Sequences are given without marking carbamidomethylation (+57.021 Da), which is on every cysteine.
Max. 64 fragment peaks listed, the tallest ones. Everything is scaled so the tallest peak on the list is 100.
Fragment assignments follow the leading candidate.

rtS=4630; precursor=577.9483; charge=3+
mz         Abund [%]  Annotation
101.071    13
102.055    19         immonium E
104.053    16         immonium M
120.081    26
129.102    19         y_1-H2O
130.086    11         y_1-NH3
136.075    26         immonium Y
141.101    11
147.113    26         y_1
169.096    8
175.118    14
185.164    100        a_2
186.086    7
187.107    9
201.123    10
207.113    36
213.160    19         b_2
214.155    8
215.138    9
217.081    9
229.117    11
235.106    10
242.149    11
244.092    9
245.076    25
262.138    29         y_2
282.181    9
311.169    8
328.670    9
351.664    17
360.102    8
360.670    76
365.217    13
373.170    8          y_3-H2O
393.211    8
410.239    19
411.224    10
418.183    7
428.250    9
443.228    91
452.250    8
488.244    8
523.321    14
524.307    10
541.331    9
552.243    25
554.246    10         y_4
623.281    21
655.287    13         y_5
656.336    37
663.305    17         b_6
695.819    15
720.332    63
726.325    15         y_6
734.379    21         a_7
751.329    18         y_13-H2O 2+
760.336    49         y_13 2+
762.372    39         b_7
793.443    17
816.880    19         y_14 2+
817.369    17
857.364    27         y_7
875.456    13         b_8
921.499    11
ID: VIENANVIMATYEDK and a sodium ion in place of a proton (+21.982 Da), position not fixed by the fragments
Confidence: 0.90
Observed mass: 1730.823 Da

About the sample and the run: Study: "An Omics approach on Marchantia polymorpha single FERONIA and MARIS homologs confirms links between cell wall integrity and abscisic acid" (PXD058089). The sample analysed here came from Marchantia polymorpha. Conditions of this sample: run type: fraction series; material: thallus with rhizoids; pooled conditions: Tak-1, Tak-2, Mpfer-1, Mpmri-1; extract: strong cation exchange fractionation; fraction: SCX fraction 5. Proteins were cut into peptides with trypsin. The peptide ions were fragmented by HCD; the mass spectrometer was Q Exactive Plus.